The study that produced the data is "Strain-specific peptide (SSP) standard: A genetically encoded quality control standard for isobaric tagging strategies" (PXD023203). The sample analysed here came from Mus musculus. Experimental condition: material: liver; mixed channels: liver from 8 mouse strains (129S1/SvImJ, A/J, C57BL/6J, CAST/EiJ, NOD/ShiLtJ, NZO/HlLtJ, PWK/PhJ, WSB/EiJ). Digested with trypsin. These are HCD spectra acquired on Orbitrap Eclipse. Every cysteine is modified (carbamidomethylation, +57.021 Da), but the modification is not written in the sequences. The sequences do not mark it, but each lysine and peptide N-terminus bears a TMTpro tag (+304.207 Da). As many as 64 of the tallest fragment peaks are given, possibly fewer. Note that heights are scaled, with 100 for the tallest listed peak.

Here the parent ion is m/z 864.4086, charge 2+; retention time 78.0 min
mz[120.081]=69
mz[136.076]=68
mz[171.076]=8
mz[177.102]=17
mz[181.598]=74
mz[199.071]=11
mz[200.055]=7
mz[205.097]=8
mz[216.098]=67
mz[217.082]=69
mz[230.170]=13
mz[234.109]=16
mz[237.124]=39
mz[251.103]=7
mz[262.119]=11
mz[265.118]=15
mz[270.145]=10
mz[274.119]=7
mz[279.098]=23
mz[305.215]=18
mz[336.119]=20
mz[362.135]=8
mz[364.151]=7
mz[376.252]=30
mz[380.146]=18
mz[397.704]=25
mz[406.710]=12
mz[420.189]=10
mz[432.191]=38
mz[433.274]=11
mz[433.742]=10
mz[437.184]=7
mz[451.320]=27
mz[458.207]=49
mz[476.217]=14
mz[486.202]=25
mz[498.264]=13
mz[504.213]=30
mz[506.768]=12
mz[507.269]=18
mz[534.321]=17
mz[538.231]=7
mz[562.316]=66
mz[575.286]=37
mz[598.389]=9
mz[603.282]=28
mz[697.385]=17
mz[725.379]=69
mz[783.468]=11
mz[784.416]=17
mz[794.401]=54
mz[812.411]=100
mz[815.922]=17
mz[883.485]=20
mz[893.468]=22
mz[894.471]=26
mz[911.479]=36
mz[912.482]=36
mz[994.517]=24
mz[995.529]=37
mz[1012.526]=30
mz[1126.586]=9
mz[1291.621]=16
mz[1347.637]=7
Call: AGEYSVTYDGFNT
Estimated confidence: 99%
Formula: C71[13C]7H111N15[15N]2O27 | Monoisotopic mass: 1726.8011 Da | Mass error: +0.9 ppm | Matched intensity: 63% | Backbone bonds with an ion: 9 of 12 | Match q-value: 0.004 | Precursor neutral mass: 1726.803 Da | Termini: one end was not made by the enzyme
Fragment annotation: y2 = 234.11 | b1 = 376.25 | b2 = 433.27 | b3 = 562.32 | b4 = 725.38 | b5 = 812.41 | b6 = 911.48 | b7 = 1012.53 | b10 = 1347.64 | y2-H2O = 216.10 | y2-NH3 = 217.08 | y3-NH3 = 364.15 | y4-H2O = 420.19 | b5-H2O = 794.40 | b6-H2O = 893.47 | b7-H2O = 994.52 | a3 = 534.32 | a4 = 697.39 | a5 = 784.42 | a6 = 883.49 | internal GF-CO = 177.10 | internal GF = 205.10 | internal TY-CO = 237.12 | internal YS = 251.10 | internal FN = 262.12 | internal TY = 265.12 | internal YD = 279.10 | internal YDG = 336.12 | internal EYS-H2O = 362.14 | internal EYS = 380.15 | imm. F = 120.08 | imm. Y = 136.08 | tag ion = 305.22 | b6 isotope = 912.48